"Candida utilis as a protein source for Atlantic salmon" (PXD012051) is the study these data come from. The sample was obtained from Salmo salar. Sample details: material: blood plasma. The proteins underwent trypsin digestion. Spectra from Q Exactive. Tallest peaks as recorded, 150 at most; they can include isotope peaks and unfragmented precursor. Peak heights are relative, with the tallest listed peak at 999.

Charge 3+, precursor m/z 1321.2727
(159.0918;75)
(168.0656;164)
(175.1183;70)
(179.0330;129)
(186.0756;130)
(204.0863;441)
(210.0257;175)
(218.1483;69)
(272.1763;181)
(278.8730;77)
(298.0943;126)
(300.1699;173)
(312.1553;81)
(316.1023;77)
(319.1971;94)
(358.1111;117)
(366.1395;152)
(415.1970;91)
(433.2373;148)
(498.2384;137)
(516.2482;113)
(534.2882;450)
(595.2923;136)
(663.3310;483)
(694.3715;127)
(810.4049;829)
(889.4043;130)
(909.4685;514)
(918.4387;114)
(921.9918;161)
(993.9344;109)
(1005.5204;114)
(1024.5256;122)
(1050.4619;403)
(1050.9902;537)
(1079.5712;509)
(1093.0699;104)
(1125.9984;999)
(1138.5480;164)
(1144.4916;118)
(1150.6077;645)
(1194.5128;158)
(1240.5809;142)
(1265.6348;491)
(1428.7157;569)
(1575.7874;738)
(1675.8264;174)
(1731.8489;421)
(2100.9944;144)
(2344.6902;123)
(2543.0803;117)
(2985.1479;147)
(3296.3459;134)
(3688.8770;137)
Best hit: IWDTIEKHDTGC[Carbamidomethyl]TAGGGADNMGVFYDAGLVFETNTAK - 99%
Modified residues: carbamidomethylation on C12
Calculated monoisotopic mass: 3960.7935 Da
Cleavages seen: 19 of 36
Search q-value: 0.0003
Interpreted peaks: y7 810.4049; y14 1575.7874; y11 1150.6077; y13 1428.7157; y8 909.4685; y10 1079.5712; y12 1265.6348; y6 663.3310; y5 534.2882; y16 1731.8489; b20++ 1050.4619; a2 272.1763; b2 300.1699; b9 1138.5480; y4 433.2373; b4-H2O 498.2384; b22++ 1144.4916; b8-H2O 1005.5204; b4 516.2482; y3 319.1971; b3 415.1970; immonium W 159.0918; y2 218.1483